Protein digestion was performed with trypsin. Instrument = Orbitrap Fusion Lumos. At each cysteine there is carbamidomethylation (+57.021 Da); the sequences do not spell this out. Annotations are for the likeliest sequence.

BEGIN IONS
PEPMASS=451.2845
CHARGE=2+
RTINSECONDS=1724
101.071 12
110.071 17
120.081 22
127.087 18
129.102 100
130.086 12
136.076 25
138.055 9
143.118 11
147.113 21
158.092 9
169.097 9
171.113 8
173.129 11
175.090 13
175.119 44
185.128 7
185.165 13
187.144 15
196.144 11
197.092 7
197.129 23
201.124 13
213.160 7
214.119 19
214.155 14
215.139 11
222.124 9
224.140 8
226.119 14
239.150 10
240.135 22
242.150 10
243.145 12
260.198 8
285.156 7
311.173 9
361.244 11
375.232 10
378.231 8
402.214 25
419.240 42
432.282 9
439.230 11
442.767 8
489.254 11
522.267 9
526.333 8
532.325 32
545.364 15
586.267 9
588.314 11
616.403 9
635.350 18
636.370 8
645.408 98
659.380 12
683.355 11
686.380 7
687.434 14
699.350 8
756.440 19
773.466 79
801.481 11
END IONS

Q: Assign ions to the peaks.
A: 175.119 (y1), 419.240 (y3), 532.325 (y4), 645.408 (y5), 773.466 (y6), 158.092 (y1-NH3), 402.214 (y3-NH3), 756.440 (y6-NH3), 239.150 (b2-H2O), 240.135 (b2-NH3), 442.767 (prec-NH3++), 101.071 (immonium Q), 120.081 (immonium F)

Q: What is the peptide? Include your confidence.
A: KQIIPFR (0.99)